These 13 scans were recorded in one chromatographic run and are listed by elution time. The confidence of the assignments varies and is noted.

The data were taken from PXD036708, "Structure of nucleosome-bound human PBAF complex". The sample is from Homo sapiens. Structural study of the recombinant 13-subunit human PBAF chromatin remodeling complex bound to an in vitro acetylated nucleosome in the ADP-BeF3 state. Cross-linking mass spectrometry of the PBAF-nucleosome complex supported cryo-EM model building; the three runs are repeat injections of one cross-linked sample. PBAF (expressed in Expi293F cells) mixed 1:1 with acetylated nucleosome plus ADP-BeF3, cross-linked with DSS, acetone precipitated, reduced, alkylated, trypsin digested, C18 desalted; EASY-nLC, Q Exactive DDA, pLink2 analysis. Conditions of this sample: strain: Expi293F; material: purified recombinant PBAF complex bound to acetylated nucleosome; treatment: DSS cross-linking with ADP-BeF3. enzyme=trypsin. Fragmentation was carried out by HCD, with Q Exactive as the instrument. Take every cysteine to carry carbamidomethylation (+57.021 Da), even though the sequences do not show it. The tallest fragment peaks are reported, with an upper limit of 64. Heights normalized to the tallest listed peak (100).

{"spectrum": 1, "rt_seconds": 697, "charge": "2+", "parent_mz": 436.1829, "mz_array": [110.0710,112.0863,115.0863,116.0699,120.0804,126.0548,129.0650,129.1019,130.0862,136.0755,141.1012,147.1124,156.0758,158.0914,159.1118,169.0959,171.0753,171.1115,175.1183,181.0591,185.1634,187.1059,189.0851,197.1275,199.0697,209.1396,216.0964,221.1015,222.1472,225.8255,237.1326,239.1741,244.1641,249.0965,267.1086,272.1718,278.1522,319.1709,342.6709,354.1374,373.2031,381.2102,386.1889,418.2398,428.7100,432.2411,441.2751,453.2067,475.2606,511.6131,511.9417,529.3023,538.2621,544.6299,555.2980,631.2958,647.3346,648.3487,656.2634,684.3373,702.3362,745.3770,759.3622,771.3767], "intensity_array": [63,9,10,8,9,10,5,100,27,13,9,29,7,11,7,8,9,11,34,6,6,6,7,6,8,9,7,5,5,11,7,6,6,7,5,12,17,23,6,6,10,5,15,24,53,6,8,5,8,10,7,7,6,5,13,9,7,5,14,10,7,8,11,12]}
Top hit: unknown
Precursor neutral mass: 870.351 Da

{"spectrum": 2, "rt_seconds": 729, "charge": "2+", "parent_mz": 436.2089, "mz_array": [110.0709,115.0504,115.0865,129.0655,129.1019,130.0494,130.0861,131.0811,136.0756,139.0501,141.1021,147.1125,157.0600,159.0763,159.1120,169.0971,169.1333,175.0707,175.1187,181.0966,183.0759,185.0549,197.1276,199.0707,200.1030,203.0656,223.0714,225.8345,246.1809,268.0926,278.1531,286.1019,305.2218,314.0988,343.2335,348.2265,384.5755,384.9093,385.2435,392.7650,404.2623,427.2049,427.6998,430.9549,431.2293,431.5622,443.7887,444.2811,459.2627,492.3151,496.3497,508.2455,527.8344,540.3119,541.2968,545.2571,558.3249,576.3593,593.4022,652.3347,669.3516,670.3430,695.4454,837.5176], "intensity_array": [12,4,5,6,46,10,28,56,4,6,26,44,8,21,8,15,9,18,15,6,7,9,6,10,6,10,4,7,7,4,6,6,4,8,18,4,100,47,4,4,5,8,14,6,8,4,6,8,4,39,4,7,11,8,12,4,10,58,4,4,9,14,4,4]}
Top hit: DSE(-h2o)NTPVK - medium, 65% / D(-h2o)SENTPVK - very low, 10% / DS(-h2o)ENTPVK - very low, 10%
These differ only in where the modification sits.
Source protein: SWI/SNF complex subunit SMARCC1 (SMARCC1, Q92922)
Location: 394-401
Precursor neutral mass: 870.403 Da
Explained peaks under the best match: y1-H2O+ (129.1019); y1+ (147.1125); y1-NH3+ (130.0861); a2+ (175.0707); y3+ (343.2335); p-NH3++ (427.6998); y5-NH3+ (541.2968); y5+ (558.3249); b2+ (203.0656); y6+ (669.3516); b2-H2O+ (185.0549); y5-H2O+ (540.3119); p-H2O++ (427.2049); y4+ (444.2811); b3+ (314.0988); y2+ (246.1809); a3+ (286.1019); y6-NH3+ (652.3347)

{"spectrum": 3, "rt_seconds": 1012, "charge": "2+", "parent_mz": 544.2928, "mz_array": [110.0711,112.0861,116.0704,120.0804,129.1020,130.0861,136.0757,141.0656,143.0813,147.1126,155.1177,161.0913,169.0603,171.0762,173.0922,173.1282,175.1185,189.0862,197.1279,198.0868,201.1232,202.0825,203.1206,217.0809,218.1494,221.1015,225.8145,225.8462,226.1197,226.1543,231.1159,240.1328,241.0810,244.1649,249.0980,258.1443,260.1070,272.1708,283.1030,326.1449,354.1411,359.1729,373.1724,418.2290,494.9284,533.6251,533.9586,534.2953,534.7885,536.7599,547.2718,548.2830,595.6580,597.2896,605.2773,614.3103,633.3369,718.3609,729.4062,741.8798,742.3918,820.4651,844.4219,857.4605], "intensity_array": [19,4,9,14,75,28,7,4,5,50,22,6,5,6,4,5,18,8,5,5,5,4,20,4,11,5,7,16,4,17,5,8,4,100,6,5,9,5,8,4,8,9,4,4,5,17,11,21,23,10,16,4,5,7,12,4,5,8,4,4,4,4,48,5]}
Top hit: VMQLEKDPK - high, 98%
Calculated monoisotopic mass: 1086.5743 Da
Mass error: -3.0 ppm
Share of listed intensity explained: 45%
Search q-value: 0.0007
Source protein: AT-rich interactive domain-containing protein 2 (ARID2, Q68CP9)
Location: 190-198
Precursor neutral mass: 1086.571 Da
Order not fixed by the main ion series: V1-M2, L4-D7
Explained peaks: y2+ (244.1649); y1-H2O+ (129.1020); y1+ (147.1126); b7+ (844.4219); y1-NH3+ (130.0861); a2+ (203.1206); y2-H2O+ (226.1543); b3+ (359.1729); b2+ (231.1159); internal EKD (373.1724)

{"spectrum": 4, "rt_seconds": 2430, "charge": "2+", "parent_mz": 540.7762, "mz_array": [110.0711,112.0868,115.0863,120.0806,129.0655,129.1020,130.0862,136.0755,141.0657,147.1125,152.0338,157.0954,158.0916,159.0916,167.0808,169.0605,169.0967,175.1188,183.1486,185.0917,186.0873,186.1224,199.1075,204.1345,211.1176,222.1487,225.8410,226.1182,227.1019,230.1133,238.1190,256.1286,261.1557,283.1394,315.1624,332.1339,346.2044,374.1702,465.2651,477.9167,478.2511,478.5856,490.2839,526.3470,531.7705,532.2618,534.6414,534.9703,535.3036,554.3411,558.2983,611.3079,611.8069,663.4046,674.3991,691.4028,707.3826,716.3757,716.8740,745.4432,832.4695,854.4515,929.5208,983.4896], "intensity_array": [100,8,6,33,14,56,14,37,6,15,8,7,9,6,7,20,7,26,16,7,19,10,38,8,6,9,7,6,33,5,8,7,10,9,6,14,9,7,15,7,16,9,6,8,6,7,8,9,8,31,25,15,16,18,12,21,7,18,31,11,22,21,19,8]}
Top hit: PEFFNGKNK - medium, 80% / anything else - very low, 20%
Precursor neutral mass: 1079.538 Da
Explained peaks: y1-H2O+ (129.1020); a2+ (199.1075); b2+ (227.1019); imm. F (120.0806); y7+ (854.4515); y1+ (147.1125); y1-NH3+ (130.0862); y2+ (261.1557); y8+ (983.4896); y6+ (707.3826); p-NH3++ (532.2618); b3+ (374.1702); p-H2O++ (531.7705)

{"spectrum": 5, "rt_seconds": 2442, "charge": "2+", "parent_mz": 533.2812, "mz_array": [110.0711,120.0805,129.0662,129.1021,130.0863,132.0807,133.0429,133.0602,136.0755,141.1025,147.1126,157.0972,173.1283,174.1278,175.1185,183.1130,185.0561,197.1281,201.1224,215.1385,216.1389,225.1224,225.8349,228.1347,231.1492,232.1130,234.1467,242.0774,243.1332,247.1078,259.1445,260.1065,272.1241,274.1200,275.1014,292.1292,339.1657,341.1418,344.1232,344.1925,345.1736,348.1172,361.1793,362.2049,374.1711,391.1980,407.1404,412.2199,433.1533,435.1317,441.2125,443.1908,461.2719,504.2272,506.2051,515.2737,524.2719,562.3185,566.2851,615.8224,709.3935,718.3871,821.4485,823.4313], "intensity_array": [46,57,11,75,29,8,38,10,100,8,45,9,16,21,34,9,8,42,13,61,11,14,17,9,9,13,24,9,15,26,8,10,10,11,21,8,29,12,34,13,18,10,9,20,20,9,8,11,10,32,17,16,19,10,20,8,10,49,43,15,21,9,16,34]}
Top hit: ELNFTVQSK - high, 99%
Calculated monoisotopic mass: 1064.5502 Da
Mass error: -2.2 ppm
Share of listed intensity explained: 40%
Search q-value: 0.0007
Source protein: AT-rich interactive domain-containing protein 2 (ARID2, Q68CP9)
Location: 1817-1825
Precursor neutral mass: 1064.548 Da
Order not fixed by the main ion series: E1-L2
Explained peaks: y1-H2O+ (129.1021); a2+ (215.1385); imm. F (120.0805); y5+ (562.3185); y1+ (147.1126); y7+ (823.4313); b3-H2O+ (339.1657); y1-NH3+ (130.0863); y2+ (234.1467); y6+ (709.3935); y3+ (362.2049); y4+ (461.2719); y3-NH3+ (345.1736); b2+ (243.1332); b2-H2O+ (225.1224); y3-H2O+ (344.1925); y7++ (412.2199); p-H2O++ (524.2719)

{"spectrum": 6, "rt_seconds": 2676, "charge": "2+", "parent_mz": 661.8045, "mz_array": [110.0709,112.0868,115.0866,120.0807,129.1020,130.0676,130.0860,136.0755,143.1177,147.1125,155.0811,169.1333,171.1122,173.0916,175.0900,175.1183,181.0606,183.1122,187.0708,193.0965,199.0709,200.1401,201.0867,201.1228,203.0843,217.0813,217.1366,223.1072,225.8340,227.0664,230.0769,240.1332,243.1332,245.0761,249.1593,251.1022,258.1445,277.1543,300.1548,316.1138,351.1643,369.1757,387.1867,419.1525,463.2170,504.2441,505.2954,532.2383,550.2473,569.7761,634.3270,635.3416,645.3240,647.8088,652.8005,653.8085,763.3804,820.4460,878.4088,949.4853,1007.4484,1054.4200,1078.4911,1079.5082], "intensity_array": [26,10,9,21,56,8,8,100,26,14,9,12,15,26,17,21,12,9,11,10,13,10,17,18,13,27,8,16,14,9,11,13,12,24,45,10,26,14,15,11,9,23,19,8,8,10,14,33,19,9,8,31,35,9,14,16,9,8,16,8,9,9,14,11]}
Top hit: LMAEDEE(-h2o)GYRK - very low, 30% / LMAEDE(-h2o)EGYRK - very low, 10% / anything else - low, 60%
These differ only in where the modification sits.
Precursor neutral mass: 1321.594 Da
Explained peaks under the best match: imm. Y (136.0755); y1-H2O+ (129.1020); y7+ (878.4088); y9+ (1078.4911); p-H2O++ (652.8005); y1+ (147.1125); y4-H2O+ (505.2954); imm. R-NH3 (112.0868); y8+ (1007.4484); y6+ (763.3804); y1-NH3+ (130.0860); a2+ (217.1366); y5+ (634.3270)

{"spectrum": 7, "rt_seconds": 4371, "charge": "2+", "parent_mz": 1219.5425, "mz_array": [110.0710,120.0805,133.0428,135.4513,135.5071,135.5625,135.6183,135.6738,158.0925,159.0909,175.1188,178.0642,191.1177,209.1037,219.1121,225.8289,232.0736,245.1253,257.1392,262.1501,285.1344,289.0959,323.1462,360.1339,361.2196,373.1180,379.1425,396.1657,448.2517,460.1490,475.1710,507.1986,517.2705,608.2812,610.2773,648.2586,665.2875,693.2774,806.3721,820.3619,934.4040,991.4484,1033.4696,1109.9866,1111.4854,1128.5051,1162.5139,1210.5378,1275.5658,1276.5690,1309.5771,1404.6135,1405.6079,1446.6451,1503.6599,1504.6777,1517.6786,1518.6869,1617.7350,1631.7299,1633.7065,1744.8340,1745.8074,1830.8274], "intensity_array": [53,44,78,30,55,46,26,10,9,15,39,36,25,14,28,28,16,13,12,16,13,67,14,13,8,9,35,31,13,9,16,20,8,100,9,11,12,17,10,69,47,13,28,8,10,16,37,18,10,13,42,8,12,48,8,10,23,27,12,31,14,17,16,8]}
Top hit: FACQWLNAHFEVNPDCSVSR at M+1 - high, 99%
Calculated monoisotopic mass: 2436.0739 Da
Share of listed intensity explained: 76%
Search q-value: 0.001
Source protein: AT-rich interactive domain-containing protein 2 (ARID2, Q68CP9)
Location: 523-542
Precursor neutral mass: 2437.070 Da (M+1 peak)
Order not fixed by the main ion series: F1-A2, P14-D15
Explained peaks: y5+ (608.2812); imm. C(cam) (133.0428); y7+ (820.3619); internal CQ (289.0959); imm. H (110.0710); y12+ (1446.6451); y8+ (934.4040); imm. F (120.0805); y11+ (1309.5771); y1+ (175.1188); y10+ (1162.5139); b3+ (379.1425); y14+ (1631.7299); y9+ (1033.4696); b2+ (219.1121); y13+ isotope (1518.6869); a2+ (191.1177); y13+ (1517.6786); b4+ (507.1986); p-NH3++ (1210.5378); b5+ (693.2774); y2+ (262.1501); b9+ (1128.5051); internal AC (232.0736); imm. W (159.0909); internal NAH (323.1462); internal AH (209.1037); internal HF (285.1344); internal ACQ (360.1339); y4+ (448.2517); b10+ isotope (1276.5690); y2-NH3+ (245.1253); b8+ (991.4484); internal HF-CO (257.1392); b13+ (1617.7350); a5+ (665.2875); b11+ isotope (1405.6079); b9-NH3+ (1111.4854); b10+ (1275.5658); b6+ (806.3721); internal PDC (373.1180); internal PDCS (460.1490); y1-NH3+ (158.0925); b11+ (1404.6135); y18++ (1109.9866); y3+ (361.2196)

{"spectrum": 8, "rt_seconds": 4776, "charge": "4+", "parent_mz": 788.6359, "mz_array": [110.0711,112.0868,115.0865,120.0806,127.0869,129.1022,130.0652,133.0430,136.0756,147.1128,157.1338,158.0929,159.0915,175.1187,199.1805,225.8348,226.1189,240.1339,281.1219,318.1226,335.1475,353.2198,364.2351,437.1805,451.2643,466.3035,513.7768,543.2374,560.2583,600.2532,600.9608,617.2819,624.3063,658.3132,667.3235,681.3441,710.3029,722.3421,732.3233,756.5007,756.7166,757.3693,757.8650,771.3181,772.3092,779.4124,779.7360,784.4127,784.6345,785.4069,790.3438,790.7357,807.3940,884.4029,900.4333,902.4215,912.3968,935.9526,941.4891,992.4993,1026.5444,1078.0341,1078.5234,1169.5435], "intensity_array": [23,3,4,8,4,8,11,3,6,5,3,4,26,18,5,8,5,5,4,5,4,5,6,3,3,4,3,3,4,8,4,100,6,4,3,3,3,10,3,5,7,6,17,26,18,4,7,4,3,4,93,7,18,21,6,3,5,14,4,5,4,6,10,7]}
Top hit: LLHSPHQNVCEQAVWALGNIIGD(-h2o)GPQCR - fairly high, 90%
Calculated monoisotopic mass: 3150.5240 Da
Mass error: -3.0 ppm
Share of listed intensity explained: 59%
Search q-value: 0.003
Source protein: Importin subunit alpha-3 (KPNA4, O00629)
Location: 165-192
Precursor neutral mass: 3150.514 Da
Order not fixed by the main ion series: L1-H3, P5-V9, C10-E11, G18-N19, G22-D23, P25-Q26
Explained peaks: y5+ (617.2819); y7+ (771.3181); imm. W (159.0915); imm. H (110.0711); y8+ (884.4029); y1+ (175.1187); b14++ (807.3940); b13++ (757.8650); b16++ (935.9526); b12++ (722.3421); y5-NH3+ (600.2532); b10-NH3+ (1169.5435); b20+++ (756.7166); b19++ (1078.0341); b15++ (900.4333); b3+ (364.2351); b16+++ (624.3063); y2-NH3+ (318.1226); b17++ (992.4993); a2+ (199.1805); internal PQ (226.1189); y2+ (335.1475); y1-NH3+ (158.0929); b9+ (1026.5444); y4+ (560.2583); b11++ (658.3132); imm. R-NH3 (112.0868); y4-NH3+ (543.2374); b9++ (513.7768); imm. C(cam) (133.0430); b4+ (451.2643)

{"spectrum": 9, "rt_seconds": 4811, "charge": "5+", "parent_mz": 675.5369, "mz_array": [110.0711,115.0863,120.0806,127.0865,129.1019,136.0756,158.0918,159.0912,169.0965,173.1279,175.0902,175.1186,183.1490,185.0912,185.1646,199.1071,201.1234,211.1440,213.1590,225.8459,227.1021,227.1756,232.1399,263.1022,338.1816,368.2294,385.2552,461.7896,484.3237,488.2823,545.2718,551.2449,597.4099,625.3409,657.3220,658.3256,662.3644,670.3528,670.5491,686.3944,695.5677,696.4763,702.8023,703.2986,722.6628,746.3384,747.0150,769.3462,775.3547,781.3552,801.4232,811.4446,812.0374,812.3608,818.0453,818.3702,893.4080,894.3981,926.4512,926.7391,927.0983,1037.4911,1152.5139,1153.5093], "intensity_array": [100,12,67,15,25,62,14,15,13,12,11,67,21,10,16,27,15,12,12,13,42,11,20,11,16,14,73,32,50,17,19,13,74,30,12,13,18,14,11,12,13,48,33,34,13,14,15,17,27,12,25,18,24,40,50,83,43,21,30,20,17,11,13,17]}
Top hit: RTFPLCFDDHDPAVIHEN(deam)ASQPEVLVPIR - low, 50% / RTFPLCFDDHDPAVIHENASQ(deam)PEVLVPIR - very low, 5% / RTFPLCFDDHDPAVIHENASQPEVLVPIR at M+1 - very low, 5% / anything else - low, 40%
Precursor neutral mass: 3372.648 Da
Explained peaks under the best match: imm. H (110.0711); y5+ (597.4099); y3+ (385.2552); y1+ (175.1186); imm. F (120.0806); b21+++ (818.0453); y4+ (484.3237); y6+ (696.4763); b23+++ (893.4080); internal PE (227.1021); b11++ isotope (703.2986); b11++ (702.8023); y8++ (461.7896); internal PE-CO (199.1071); b20+++ (775.3547); internal PL-CO (183.1490); y12++ (662.3644); b20-H2O++ (1153.5093); internal VI-CO (185.1646); y3-NH3+ (368.2294); b19+++ (746.3384); y1-NH3+ (158.0918); b18+++ (722.6628); b9+ (1152.5139); internal PA (169.0965); internal PL (211.1440); internal VI (213.1590); internal FD (263.1022); b8+ (1037.4911)

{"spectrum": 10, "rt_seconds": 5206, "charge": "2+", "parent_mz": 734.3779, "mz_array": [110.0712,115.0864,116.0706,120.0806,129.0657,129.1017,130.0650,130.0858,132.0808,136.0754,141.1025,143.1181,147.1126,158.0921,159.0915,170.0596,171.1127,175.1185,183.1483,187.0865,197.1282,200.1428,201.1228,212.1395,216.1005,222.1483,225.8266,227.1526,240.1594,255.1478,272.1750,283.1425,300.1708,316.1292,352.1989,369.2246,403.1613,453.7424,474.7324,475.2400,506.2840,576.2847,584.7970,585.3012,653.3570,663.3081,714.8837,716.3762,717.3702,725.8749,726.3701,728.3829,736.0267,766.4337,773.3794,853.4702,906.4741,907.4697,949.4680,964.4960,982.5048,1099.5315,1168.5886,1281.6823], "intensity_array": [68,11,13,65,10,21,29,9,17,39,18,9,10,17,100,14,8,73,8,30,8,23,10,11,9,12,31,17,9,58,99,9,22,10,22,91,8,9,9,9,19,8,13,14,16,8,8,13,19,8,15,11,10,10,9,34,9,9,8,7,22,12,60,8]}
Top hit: WIWESLFHPPR - high, 99%
Calculated monoisotopic mass: 1466.7459 Da
Mass error: -3.2 ppm
Share of listed intensity explained: 63%
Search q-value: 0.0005
Source protein: AT-rich interactive domain-containing protein 2 (ARID2, Q68CP9)
Location: 264-274
Precursor neutral mass: 1466.741 Da
Order not fixed by the main ion series: none
Explained peaks: imm. W (159.0915); y2+ (272.1750); y3+ (369.2246); y1+ (175.1185); imm. H (110.0712); imm. F (120.0806); y9+ (1168.5886); y2-NH3+ (255.1478); y7+ (853.4702); y3-NH3+ (352.1989); y8+ (982.5048); b2+ (300.1708); y4+ (506.2840); y1-NH3+ (158.0921); y5+ (653.3570); y9++ isotope (585.3012); y9++ (584.7970); b8+ (1099.5315); internal SL (201.1228); internal WE (316.1292); y6+ (766.4337); internal WES (403.1613); p-NH3++ (725.8749); y9-NH3++ (576.2847); y10+ (1281.6823); y8-H2O+ (964.4960)

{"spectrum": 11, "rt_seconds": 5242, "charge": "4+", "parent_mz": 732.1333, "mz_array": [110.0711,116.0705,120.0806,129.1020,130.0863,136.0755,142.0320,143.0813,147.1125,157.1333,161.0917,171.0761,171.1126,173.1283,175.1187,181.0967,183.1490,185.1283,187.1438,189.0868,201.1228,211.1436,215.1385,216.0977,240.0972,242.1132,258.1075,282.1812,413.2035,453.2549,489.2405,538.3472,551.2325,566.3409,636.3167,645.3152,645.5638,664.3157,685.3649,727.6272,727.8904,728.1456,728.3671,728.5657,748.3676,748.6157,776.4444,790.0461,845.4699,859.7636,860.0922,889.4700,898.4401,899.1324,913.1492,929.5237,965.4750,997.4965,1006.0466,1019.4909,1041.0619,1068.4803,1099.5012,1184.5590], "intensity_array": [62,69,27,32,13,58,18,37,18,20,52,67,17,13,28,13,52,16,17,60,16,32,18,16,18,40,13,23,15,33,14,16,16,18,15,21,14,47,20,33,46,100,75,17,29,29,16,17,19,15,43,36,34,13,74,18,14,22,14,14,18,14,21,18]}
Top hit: STASQQEIATLDNKIHETIETINQLK - low, 60% / anything else - low, 40%
Precursor neutral mass: 2924.504 Da
Explained peaks: y24+++ (913.1492); b2-H2O+ (171.0761); imm. H (110.0711); b2+ (189.0868); a2+ (161.0917); b3-H2O+ (242.1132); y23+++ (889.4700); p-H2O++++ (727.6272); y1-H2O+ (129.1020); y7+ (845.4699); y1+ (147.1125); y18++ (1041.0619); y1-NH3+ (130.0863)

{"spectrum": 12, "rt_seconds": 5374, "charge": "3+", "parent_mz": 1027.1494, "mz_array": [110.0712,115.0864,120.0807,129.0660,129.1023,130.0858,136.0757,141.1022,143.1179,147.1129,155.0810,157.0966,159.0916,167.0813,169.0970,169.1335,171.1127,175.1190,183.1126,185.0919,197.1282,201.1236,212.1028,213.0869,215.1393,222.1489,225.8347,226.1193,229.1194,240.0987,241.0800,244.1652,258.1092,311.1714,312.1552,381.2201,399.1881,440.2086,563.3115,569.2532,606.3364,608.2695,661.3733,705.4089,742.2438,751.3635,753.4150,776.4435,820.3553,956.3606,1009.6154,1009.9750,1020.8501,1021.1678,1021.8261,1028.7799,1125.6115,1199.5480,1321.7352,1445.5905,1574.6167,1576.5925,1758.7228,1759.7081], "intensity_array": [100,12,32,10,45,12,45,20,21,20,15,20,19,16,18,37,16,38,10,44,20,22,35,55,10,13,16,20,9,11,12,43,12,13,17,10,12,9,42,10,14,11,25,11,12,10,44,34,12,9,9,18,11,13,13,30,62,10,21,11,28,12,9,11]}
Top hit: (pyro)-EEEQEDLTKDMDEPSPVPNVEEVTLPK - very low, 30% / anything else - medium, 70%
Precursor neutral mass: 3078.426 Da
Explained peaks: y10+ (1125.6115); a2+ (213.0869); y1-H2O+ (129.1023); y14++ (753.4150); y2+ (244.1652); y10++ (563.3115); b13+ (1574.6167); y12++ (661.3733); y12+ (1321.7352); y1+ (147.1129); internal VPN (311.1714); b2+ (241.0800); y1-NH3+ (130.0858); b6+ (742.2438); b12+ (1445.5905); internal PNVEE (569.2532); b15+ (1758.7228)

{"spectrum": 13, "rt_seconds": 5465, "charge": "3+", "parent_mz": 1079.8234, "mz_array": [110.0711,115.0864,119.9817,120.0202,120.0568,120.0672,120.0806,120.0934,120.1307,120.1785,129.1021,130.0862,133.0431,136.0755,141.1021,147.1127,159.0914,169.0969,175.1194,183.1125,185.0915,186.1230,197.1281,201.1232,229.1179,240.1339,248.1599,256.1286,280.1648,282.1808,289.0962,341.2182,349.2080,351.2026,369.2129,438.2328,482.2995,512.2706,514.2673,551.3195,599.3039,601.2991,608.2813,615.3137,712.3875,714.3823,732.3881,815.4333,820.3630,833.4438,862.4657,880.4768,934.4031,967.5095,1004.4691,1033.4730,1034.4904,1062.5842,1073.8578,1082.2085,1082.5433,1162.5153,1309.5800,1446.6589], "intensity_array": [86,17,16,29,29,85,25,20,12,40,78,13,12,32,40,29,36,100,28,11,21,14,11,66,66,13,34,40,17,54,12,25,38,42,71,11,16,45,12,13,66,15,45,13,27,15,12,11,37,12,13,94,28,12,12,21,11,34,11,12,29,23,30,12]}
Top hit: VEIDSEKFACQWLNAHFEVNPDCSVSR - fairly high, 90%
Calculated monoisotopic mass: 3236.4655 Da
Mass error: -5.3 ppm
Share of listed intensity explained: 26%
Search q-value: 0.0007
Source protein: AT-rich interactive domain-containing protein 2 (ARID2, Q68CP9)
Location: 516-542
Precursor neutral mass: 3236.448 Da
Order not fixed by the main ion series: V1-E2, I3-H16, P21-D22, C23-S26
Explained peaks: imm. H (110.0711); b2+ (229.1179); a2+ (201.1232); y5+ (608.2813); y7+ (820.3630); imm. W (159.0914); y11+ (1309.5800); y8+ (934.4031); y1+ (175.1194); imm. F (120.0806); y10+ (1162.5153); y9+ (1033.4730); imm. C(cam) (133.0431)